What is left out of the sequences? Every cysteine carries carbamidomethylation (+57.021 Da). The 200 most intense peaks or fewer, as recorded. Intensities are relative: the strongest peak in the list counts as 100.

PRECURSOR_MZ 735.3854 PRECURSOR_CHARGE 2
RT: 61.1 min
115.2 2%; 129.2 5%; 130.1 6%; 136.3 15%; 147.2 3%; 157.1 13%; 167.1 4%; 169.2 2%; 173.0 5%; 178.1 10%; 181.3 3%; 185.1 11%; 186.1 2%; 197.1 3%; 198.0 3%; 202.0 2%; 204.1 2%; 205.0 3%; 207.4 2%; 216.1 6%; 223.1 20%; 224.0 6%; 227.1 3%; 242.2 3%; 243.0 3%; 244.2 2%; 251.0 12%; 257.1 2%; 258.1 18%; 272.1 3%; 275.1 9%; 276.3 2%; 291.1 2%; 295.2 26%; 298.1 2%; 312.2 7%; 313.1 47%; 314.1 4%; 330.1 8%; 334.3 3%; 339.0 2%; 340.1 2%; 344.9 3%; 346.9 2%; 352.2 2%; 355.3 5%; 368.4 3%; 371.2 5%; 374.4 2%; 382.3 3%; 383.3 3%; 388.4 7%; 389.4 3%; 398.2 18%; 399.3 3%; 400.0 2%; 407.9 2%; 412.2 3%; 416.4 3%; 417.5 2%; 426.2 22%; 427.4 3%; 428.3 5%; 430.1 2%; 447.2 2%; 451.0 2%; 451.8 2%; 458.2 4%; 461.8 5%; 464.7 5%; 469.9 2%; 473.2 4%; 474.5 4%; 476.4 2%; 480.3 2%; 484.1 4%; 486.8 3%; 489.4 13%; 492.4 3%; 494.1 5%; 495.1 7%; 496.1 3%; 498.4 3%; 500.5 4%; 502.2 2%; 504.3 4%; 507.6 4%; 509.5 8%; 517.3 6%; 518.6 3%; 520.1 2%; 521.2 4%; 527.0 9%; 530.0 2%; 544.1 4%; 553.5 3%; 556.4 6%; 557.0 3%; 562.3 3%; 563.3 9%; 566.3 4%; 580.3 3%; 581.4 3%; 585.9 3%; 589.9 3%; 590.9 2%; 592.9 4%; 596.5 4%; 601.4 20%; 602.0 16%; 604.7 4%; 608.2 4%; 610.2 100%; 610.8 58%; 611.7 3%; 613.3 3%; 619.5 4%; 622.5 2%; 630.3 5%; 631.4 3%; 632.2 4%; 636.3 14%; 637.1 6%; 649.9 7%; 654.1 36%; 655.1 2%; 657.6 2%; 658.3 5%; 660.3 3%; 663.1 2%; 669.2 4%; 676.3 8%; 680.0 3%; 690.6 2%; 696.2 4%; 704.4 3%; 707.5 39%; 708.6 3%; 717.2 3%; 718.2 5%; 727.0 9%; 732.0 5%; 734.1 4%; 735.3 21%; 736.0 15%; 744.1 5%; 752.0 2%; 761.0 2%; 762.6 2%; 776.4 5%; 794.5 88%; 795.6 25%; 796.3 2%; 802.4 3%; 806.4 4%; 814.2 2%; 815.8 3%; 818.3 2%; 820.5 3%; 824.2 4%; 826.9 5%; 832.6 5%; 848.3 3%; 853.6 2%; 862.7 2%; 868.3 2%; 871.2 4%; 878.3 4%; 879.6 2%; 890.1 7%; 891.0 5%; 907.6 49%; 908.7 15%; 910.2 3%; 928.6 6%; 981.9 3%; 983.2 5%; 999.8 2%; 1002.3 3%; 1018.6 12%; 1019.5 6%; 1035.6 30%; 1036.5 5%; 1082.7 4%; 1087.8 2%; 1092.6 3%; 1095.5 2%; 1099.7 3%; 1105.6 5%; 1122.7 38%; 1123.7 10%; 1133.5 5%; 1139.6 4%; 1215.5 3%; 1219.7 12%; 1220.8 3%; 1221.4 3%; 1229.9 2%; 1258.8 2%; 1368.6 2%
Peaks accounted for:
147.2	y1+ +K
275.1	y2+ +Q
388.4	y3+ +L
489.4	y4+ +T
636.3	y5+ +F
707.5	y6+ +A
794.5	y7+ +S
907.6	y8+ +I
1035.6	y9+ +Q
1122.7	y10+ +S
1219.7	y11+ +P
610.2	y11++
654.1	y12++ +S
251.0	b2+ +YS
563.3	b5+ +PSQ
676.3	b6+ +I
129.2	y1-H2O+
258.1	y2-NH3+
1018.6	y9-NH3+
1105.6	y10-NH3+
601.4	y11-H2O++
330.1	b3-H2O+
658.3	b6-H2O+
223.1	a2+
708.6	y6+ isotope
795.6	y7+ isotope
908.7	y8+ isotope
1019.5	y9-NH3+ isotope
1036.5	y9+ isotope
1123.7	y10+ isotope
1220.8	y11+ isotope
Peptide matches:
#1 YSPSQISAFTLQK: 0.99
Mods: none
Calculated monoisotopic mass: 1468.7562 Da
Explained intensity: 44%
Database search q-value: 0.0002
Organism: Methylorubrum extorquens
Observed mass: 1468.756 Da
Stretches of unproven order: none

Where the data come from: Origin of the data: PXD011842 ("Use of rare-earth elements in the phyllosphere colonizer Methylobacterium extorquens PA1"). Taxonomy: Methylorubrum extorquens PA1. Sample conditions: strain: PA1; material: bacterial cells. The protease used was trypsin. Precursors were fragmented using HCD; instrument: Orbitrap Fusion. MS2 resolution: low (0.5 m/z tolerance).